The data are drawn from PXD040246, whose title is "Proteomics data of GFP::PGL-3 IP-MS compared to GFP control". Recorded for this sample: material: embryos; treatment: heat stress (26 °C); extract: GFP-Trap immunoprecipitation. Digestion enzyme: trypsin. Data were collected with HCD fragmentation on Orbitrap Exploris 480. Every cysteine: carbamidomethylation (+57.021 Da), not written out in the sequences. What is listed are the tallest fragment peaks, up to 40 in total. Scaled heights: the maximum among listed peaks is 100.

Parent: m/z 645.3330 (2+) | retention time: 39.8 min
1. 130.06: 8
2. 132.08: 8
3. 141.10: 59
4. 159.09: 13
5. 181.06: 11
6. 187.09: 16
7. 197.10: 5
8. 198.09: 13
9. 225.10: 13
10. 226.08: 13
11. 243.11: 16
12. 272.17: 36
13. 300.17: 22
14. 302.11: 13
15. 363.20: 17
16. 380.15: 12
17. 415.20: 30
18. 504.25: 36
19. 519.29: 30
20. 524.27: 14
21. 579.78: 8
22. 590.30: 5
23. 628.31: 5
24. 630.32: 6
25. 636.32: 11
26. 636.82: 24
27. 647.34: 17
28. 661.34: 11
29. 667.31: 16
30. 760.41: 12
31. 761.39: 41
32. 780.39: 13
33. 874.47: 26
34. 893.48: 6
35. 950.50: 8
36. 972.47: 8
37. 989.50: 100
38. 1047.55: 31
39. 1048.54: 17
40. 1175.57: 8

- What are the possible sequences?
  #1 QNPGLLYPMEK: high

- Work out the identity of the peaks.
  225.10 -> b2-H2O, 226.08 -> b2-NH3, 243.11 -> b2, 380.15 -> b4-NH3, 504.25 -> y4, 524.27 -> y9++, 636.32 -> precursor-H2O++, 636.82 -> precursor-NH3++, 667.31 -> y5, 780.39 -> y6, 893.48 -> y7, 950.50 -> y8, 1047.55 -> y9
Probable co-eluting peptide: LWDLNQGVSTR/2 at m/z 644.84, with 300.17 -> b2, 363.20 -> y3, 415.20 -> b3, 519.29 -> y5, 647.34 -> y6, 761.39 -> y7, 874.47 -> y8, 989.50 -> y9, 1175.57 -> y10